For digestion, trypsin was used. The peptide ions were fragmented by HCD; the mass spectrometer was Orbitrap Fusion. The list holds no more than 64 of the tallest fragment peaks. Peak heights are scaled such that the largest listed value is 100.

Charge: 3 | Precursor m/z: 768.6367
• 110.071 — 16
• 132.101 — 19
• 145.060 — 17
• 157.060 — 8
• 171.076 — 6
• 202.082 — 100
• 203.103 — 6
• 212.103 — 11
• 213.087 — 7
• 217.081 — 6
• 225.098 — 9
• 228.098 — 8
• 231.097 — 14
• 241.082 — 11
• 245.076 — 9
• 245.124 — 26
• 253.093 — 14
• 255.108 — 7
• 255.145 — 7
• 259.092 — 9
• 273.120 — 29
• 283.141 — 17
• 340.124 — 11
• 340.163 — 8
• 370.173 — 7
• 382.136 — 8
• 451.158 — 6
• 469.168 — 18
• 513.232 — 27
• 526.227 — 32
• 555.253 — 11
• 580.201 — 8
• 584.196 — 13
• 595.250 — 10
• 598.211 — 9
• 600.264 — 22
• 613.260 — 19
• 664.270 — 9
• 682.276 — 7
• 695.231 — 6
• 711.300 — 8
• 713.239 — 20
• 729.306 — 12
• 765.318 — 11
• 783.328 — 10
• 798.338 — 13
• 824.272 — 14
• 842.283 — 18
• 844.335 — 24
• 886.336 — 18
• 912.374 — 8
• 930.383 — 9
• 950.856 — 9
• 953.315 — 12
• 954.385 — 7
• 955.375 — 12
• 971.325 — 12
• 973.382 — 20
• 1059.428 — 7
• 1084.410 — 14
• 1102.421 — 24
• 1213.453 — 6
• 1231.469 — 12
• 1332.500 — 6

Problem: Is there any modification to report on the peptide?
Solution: No reportable modification.

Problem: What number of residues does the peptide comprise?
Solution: 24 amino acid residues.

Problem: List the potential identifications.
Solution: SGGAPGGAGGESSTEEEDESHDEL
P(correct): 99%

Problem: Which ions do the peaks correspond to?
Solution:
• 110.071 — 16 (immonium H)
• 132.101 — 19 (y1)
• 145.060 — 17 (b2)
• 157.060 — 8 (unknown)
• 171.076 — 6 (unknown)
• 202.082 — 100 (b3)
• 203.103 — 6 (internal TE-CO)
• 212.103 — 11 (internal PGG)
• 213.087 — 7 (internal TE-H2O)
• 217.081 — 6 (internal ES)
• 225.098 — 9 (internal SH)
• 228.098 — 8 (unknown)
• 231.097 — 14 (internal TE)
• 241.082 — 11 (internal EE-H2O)
• 245.076 — 9 (internal ED)
• 245.124 — 26 (a4)
• 253.093 — 14 (internal HD)
• 255.108 — 7 (b4-H2O)
• 255.145 — 7 (unknown)
• 259.092 — 9 (internal EE)
• 273.120 — 29 (b4)
• 283.141 — 17 (internal GGAP)
• 340.124 — 11 (internal SHD)
• 340.163 — 8 (internal PGGAG)
• 370.173 — 7 (b5)
• 382.136 — 8 (internal HDE)
• 451.158 — 6 (unknown)
• 469.168 — 18 (internal DESH)
• 513.232 — 27 (y4)
• 526.227 — 32 (unknown)
• 555.253 — 11 (b8)
• 580.201 — 8 (unknown)
• 584.196 — 13 (unknown)
• 595.250 — 10 (unknown)
• 598.211 — 9 (unknown)
• 600.264 — 22 (y5)
• 613.260 — 19 (unknown)
• 664.270 — 9 (unknown)
• 682.276 — 7 (unknown)
• 695.231 — 6 (unknown)
• 711.300 — 8 (y6-H2O)
• 713.239 — 20 (unknown)
• 729.306 — 12 (y6)
• 765.318 — 11 (unknown)
• 783.328 — 10 (unknown)
• 798.338 — 13 (b11)
• 824.272 — 14 (unknown)
• 842.283 — 18 (unknown)
• 844.335 — 24 (y7)
• 886.336 — 18 (unknown)
• 912.374 — 8 (unknown)
• 930.383 — 9 (unknown)
• 950.856 — 9 (unknown)
• 953.315 — 12 (unknown)
• 954.385 — 7 (b13-H2O)
• 955.375 — 12 (y8-H2O)
• 971.325 — 12 (unknown)
• 973.382 — 20 (y8)
• 1059.428 — 7 (unknown)
• 1084.410 — 14 (y9-H2O)
• 1102.421 — 24 (y9)
• 1213.453 — 6 (y10-H2O)
• 1231.469 — 12 (y10)
• 1332.500 — 6 (y11)

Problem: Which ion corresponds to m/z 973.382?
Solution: The signal at m/z 973.382 is annotated y8: the last 8 residues (EDESHDEL), charge 1+.